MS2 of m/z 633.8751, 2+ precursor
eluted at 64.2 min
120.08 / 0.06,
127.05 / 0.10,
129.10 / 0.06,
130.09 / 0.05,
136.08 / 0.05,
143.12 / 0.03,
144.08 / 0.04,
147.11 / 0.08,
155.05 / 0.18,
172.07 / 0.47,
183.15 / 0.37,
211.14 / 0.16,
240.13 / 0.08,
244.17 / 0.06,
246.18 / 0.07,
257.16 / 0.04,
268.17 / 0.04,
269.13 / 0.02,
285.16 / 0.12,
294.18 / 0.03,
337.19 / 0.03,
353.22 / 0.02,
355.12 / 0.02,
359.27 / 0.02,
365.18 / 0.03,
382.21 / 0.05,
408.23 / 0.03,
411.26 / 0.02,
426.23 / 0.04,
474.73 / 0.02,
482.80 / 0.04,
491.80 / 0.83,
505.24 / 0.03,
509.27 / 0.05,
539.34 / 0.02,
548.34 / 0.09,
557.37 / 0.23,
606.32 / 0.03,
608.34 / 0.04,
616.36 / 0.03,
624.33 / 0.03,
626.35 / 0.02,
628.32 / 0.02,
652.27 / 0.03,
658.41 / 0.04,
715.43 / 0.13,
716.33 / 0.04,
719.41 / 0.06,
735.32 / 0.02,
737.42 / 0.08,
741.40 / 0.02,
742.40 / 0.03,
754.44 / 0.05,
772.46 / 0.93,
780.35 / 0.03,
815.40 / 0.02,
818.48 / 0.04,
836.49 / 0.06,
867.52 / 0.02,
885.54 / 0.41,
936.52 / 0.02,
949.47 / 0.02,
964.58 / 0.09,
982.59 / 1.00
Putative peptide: GNLPLGGTPTIVK, confident, 99%
Modified residues: none | Bond coverage: 10 of 12 | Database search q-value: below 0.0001 | Protein: protein disulfide-isomerase (KIW84_020884, A0A9D4Y8K6) | Protein positions: 390-402 | Organism: Pisum sativum | Measured neutral mass: 1265.736 Da | Residues the ladder does not order: G1-N2, P9-T10
Ion assignments: 147.11 is y1, 246.18 is y2, 359.27 is y3, 557.37 is y5, 658.41 is y6, 715.43 is y7, 772.46 is y8, 885.54 is y9, 982.59 is y10, 491.80 is y10²⁺, 548.34 is y11²⁺, 172.07 is b2, 285.16 is b3, 382.21 is b4, 129.10 is y1-H2O, 130.09 is y1-NH3, 754.44 is y8-H2O, 867.52 is y9-H2O, 964.58 is y10-H2O, 482.80 is y10-H2O²⁺, 155.05 is b2-NH3, 365.18 is b4-NH3, 144.08 is a2, 257.16 is a3, 183.15 is LP-CO internal, 211.14 is LP internal, 268.17 is PLG internal, 411.26 is PTIV internal, 426.23 is PLGGT internal

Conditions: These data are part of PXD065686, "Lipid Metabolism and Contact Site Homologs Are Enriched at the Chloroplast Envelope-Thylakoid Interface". Source organism: Lathyrus oleraceus. Conditions of this sample: material: chloroplast membrane fraction; extract: sucrose gradient membrane fraction, in-gel tryptic digest. Digestion was done with trypsin. Instrument for these spectra: Orbitrap Eclipse.